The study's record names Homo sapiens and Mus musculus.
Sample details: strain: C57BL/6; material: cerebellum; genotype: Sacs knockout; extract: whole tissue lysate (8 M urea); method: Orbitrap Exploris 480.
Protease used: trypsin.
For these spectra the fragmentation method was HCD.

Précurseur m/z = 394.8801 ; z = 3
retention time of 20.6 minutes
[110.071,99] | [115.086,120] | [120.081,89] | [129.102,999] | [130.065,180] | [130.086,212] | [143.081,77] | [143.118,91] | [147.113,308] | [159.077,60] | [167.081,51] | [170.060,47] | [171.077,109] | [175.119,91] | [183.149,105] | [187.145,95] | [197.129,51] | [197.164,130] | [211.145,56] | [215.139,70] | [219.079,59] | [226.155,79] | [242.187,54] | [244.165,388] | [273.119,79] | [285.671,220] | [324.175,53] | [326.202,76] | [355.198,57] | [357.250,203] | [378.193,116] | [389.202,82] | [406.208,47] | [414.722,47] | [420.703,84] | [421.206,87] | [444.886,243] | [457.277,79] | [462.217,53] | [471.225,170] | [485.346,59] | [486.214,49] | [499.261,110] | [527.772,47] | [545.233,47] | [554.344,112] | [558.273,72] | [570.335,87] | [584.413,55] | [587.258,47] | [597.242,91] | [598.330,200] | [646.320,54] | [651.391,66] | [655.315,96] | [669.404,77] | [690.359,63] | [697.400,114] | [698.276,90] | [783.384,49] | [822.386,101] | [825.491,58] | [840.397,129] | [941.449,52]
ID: KLTGGAN[Ammonia-loss]WQPK (45%); or KLTGGANWQ[Ammonia-loss]PK (40%)
Same sequence; the site is what is uncertain.
Annotated peaks for the first candidate:
ion	m/z
y_1-18	129.102
y_1-17	130.086
y_1	147.113
y_2-18	226.155
b_2	242.187
y_2	244.165
b_3-17	326.202
y_3-17	355.198
precursor-17^3+	389.202
b_8^2+	406.208
y_8^2+	420.703
y_8^2+ isotope	421.206
b_5	457.277
y_9-18^2+	462.217
y_9^2+	471.225
y_10^2+	527.772
y_5	655.315
y_7	783.384
y_8	840.397
y_9	941.449